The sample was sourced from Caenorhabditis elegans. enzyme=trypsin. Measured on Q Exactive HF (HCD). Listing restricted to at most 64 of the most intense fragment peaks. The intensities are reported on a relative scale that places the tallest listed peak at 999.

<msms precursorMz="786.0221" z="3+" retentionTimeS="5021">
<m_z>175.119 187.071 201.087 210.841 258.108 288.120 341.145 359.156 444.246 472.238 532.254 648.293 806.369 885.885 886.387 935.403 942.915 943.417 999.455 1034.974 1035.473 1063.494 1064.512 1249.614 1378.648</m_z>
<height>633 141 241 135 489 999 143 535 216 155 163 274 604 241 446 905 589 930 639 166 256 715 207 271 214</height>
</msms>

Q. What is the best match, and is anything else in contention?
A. TGEALNDNYESVKESASEAADR
Assignment confidence: firm
Competing matches: none

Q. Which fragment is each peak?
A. 175.119 (y1+); 187.071 (GE internal); 201.087 (EA internal); 258.108 (GEA internal); 288.120 (b3+); 341.145 (b4-H2O+); 359.156 (b4+); 444.246 (a5+); 472.238 (b5+); 532.254 (y10++); 648.293 (y6+); 806.369 (y8+); 885.885 (y16++); 886.387 (y16++ 13C); 935.403 (y9+); 942.915 (y17++); 943.417 (y17++ 13C); 999.455 (y18++); 1034.974 (y19++); 1035.473 (y19++ 13C); 1063.494 (y10+); 1249.614 (y12+); 1378.648 (y13+)

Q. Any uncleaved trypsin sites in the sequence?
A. The enzyme failed to cut after K13, giving a count of 1.

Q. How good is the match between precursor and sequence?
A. The theoretical m/z is 786.0227, which gives an error of -0.8 ppm.

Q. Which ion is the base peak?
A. That's b3+ at m/z 288.120, in other words the first 3 residues (TGE), charge 1+.